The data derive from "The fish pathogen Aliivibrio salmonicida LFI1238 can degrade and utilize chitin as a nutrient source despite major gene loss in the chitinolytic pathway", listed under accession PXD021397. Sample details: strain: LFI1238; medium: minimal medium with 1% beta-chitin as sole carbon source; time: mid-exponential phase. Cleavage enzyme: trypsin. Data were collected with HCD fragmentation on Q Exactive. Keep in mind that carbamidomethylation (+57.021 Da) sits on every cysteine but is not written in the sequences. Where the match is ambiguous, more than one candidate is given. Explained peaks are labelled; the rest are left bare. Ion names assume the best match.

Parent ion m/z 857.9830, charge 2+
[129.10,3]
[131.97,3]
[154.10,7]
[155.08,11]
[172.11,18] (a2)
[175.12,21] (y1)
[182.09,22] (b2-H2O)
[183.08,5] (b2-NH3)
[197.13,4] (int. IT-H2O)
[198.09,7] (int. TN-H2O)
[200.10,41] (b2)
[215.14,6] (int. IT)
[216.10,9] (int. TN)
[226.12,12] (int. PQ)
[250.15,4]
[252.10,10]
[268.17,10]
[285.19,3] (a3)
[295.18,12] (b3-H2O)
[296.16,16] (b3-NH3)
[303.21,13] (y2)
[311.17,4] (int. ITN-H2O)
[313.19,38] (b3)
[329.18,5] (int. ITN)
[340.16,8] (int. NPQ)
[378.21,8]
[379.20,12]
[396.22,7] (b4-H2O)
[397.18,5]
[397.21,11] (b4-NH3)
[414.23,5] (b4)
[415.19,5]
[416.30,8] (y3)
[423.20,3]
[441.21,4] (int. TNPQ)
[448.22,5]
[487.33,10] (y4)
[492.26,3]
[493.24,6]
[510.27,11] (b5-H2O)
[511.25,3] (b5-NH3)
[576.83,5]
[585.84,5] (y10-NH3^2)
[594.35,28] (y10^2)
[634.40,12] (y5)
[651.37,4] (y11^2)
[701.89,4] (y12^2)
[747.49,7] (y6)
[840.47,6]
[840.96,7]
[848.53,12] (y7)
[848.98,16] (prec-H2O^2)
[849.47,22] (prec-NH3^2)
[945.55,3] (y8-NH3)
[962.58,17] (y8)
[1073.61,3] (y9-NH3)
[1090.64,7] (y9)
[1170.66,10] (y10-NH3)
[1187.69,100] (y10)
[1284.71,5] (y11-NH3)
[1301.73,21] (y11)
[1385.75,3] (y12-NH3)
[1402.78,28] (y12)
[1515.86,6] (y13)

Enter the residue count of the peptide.
Number of residues: 15.

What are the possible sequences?
QAITNPQNTLFAIKR - very high, 99%

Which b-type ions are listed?
b2, b3 and b4.

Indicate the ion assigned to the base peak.
The ion observed at m/z 1187.69 is y10. It represents the last 10 residues (PQNTLFAIKR), charge 1+.

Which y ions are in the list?
y1, y2, y3, y4, y5, y6, y7, y8, y9, y10, y11, y12 and y13.